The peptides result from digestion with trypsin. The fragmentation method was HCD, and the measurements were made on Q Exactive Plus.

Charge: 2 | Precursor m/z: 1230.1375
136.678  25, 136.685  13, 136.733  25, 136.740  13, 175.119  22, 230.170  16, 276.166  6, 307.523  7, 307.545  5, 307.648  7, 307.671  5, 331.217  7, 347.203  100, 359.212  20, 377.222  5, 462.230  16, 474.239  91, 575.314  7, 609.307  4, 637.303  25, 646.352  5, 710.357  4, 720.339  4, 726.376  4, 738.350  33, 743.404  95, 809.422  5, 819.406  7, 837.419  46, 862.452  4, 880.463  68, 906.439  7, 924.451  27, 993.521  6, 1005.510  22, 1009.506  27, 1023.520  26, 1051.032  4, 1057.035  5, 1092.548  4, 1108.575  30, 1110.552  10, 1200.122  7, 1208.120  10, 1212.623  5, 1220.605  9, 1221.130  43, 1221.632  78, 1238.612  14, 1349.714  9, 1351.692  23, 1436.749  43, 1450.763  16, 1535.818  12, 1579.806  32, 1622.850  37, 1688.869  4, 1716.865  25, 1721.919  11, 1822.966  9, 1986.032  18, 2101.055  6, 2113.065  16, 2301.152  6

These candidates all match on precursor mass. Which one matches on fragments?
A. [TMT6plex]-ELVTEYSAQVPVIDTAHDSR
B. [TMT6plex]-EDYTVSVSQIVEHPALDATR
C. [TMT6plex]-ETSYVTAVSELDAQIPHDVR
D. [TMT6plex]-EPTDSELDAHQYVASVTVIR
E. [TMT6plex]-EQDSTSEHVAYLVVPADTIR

Choose B, [TMT6plex]-EDYTVSVSQIVEHPALDATR. Count the b and y ions that match: 6 for A, 36 for B, 6 for C, 4 for D and 5 for E.

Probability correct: 99%
Identified fragments: 175.119 y1, 230.170 tag ion, 276.166 y2, 331.217 a1, 347.203 y3, 359.212 b1, 462.230 y4, 474.239 b2, 575.314 y5, 609.307 a3, 637.303 b3, 646.352 y6, 710.357 a4, 720.339 b4-18, 726.376 y7-17, 738.350 b4, 743.404 y7, 809.422 a5, 819.406 b5-18, 837.419 b5, 862.452 y8-18, 880.463 y8, 906.439 b6-18, 924.451 b6, 993.521 y18^2, 1005.510 b7-18, 1009.506 y9, 1023.520 b7, 1051.032 y19^2, 1057.035 b17^2, 1092.548 b18^2, 1108.575 y10, 1110.552 b8, 1220.605 b9-18, 1221.130 precursor-18^2, 1221.632 precursor-17^2, 1238.612 b9, 1349.714 y12, 1351.692 b10, 1436.749 y13, 1450.763 b11, 1535.818 y14, 1579.806 b12, 1622.850 y15, 1688.869 a13, 1716.865 b13, 1721.919 y16, 1822.966 y17, 1986.032 y18, 2101.055 y19, 2113.065 b17